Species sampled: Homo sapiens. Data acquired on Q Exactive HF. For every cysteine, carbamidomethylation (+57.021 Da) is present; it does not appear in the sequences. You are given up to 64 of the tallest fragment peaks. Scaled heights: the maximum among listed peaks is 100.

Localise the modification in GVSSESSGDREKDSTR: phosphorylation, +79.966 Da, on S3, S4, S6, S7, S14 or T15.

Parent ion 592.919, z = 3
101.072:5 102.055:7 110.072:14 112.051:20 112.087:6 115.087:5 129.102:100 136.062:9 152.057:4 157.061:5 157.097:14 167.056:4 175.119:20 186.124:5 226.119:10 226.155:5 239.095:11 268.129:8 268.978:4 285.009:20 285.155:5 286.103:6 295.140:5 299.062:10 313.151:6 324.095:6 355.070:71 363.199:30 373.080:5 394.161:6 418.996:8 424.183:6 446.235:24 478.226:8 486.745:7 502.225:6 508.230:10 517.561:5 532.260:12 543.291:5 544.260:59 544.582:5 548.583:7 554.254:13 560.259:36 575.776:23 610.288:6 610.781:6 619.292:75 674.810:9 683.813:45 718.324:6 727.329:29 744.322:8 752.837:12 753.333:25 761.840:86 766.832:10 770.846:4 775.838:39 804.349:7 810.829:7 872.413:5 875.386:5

The location is S3: GVS(ph)SESSGDREKDSTR. S3, not S4, is consistent with b3 at 324.095 and y13^2 at 727.329. y11^2 at 619.292, y12^2 at 683.813 and y13^2 at 727.329 will fit S3 but will not fit S6. The observation of y11^2 at 619.292, y12^2 at 683.813 and y13^2 at 727.329 is consistent with S3 and inconsistent with S7.

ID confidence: good
Next best: GVSS(ph)ESSGDREKDSTR, speculative
Assignments under the best match:
y1	175.119
y3	363.199
y4	478.226
y7^2	446.235
y9^2	532.260
y10^2	575.776
y11^2	619.292
y12^2	683.813
y13^2	727.329
y14^2	810.829
b2	157.097
b3	324.095
y11-18^2	610.288
y11-17^2	610.781
y12-18^2	674.810
y14-98^2	761.840
b3-98	226.119
b4-98	313.151
b15-98^2	752.837
a2	129.102
p-98^3	560.259
imm(E)	102.055
imm(R-17)	112.087